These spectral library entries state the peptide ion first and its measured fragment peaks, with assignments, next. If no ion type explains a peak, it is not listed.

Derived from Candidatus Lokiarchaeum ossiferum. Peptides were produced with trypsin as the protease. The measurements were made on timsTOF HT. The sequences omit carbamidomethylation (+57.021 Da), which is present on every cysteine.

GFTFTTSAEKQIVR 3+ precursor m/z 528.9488
690.878 100 [y12++]
522.946 85 [p-H2O+++]
567.323 70 [y10++ isotope]
566.818 52 [y10++]
640.353 43 [y11++]
930.529 25 [y8]
515.328 13 [y4]
682.380 12 [y12-H2O++ isotope]
681.876 11 [y12-H2O++]
523.269 11 [p-NH3+++]
643.421 9 [y5]
306.146 9 [b3]
772.480 8 [y6]
1132.625 7 [y10]
843.503 7 [y7]
322.213 7 [y5++]
387.272 5 [y3]
516.298 5 [y9++]
465.773 5 [y8++]
Reliability: 99%

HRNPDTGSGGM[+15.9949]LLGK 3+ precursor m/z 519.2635
563.740 100 [b11++]
497.930 71 [p-CH4SO+++]
310.650 63 [b5++]
361.171 35 [b6++]
389.682 35 [b7++]
620.287 29 [b5]
490.223 28 [b10++]
513.586 27 [p-NH3+++]
778.410 27 [y8]
513.265 26 [p-H2O+++]
433.200 26 [b8++]
691.381 20 [y7]
668.809 20 [b13-NH3++ isotope]
668.307 19 [b13-NH3++]
620.777 18 [b12++ isotope]
611.778 17 [b12-NH3++]
778.364 17 [b7]
574.787 17 [y12++]
627.386 17 [y7-CH4SO]
835.427 16 [y9]
620.277 14 [b12++]
936.477 13 [y10]
408.213 13 [b3]
352.664 13 [b6-NH3++]
554.738 12 [b11-H2O++]
918.463 11 [y10-H2O]
Reliability: 99%